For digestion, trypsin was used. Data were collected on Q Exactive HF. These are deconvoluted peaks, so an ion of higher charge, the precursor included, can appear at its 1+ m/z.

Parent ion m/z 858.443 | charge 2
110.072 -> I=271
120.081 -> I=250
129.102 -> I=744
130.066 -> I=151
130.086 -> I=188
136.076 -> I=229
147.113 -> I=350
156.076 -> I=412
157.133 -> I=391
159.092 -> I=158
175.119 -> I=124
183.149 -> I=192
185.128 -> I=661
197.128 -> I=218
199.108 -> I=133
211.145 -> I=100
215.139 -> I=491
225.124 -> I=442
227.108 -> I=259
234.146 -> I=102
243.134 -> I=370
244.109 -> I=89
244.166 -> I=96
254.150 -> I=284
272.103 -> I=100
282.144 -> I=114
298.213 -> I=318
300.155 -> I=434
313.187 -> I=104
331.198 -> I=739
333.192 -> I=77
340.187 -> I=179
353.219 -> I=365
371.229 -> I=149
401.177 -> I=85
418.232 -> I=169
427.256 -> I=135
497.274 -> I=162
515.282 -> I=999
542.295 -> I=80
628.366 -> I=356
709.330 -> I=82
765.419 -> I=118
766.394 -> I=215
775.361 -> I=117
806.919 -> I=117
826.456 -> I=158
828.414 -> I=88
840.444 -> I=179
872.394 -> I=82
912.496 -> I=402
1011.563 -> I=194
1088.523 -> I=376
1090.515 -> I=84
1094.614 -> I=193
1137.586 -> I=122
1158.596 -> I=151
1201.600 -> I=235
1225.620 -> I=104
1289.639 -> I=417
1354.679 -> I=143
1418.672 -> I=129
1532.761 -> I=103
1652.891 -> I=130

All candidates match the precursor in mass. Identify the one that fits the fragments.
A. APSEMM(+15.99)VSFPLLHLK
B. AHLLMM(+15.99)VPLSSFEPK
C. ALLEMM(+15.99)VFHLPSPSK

Select C (ALLEMM(+15.99)VFHLPSPSK).

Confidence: very strong
Peak annotations: 515.28 (y(5)), 129.10 (y(1)-H2O), 331.20 (y(3)), 185.13 (b(2)), 215.14 (int LE-CO), 225.12 (int LE-H2O), 1289.64 (y(11)), 912.50 (y(8)), 157.13 (a(2)), 1088.52 (b(9)), 243.13 (int LE), 628.37 (y(6)), 147.11 (y(1)), 298.21 (b(3)), 110.07 (imm H), 120.08 (imm F), 1201.60 (b(10)), 766.39 (y(13)(2+)), 1011.56 (y(9)), 183.15 (int LP-CO), 130.09 (y(1)-NH3), 418.23 (y(4)), 497.27 (y(5)-H2O), 1158.60 (y(10)), 1354.68 (y(12)-CH4SO), 427.26 (b(4)), 1418.67 (y(12)), 765.42 (y(7)), 282.14 (int PSP), 313.19 (y(3)-H2O), 234.15 (y(2)), 211.15 (int LP)